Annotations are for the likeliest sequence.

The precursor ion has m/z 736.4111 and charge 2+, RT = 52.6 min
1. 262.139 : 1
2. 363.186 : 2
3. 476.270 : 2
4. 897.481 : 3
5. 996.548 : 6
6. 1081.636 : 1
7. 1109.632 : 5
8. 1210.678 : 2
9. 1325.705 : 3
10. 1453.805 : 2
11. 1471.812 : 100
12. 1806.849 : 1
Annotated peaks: 262.139 y2; 363.186 y3; 476.270 y4; 897.481 b7; 996.548 b8; 1109.632 b9; 1210.678 b10; 1325.705 b11; 1081.636 a9; 1471.812 parent
Match: SRYLYTLVITDK
Certainty: 90%
Calculated mass: 1470.8082 Da | Mass error: -0.4 ppm | Share of listed intensity explained: 97% | Bond coverage: 5 of 11

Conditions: The sample was prepared from Bos taurus. No digest: the peptides were measured without adding a protease.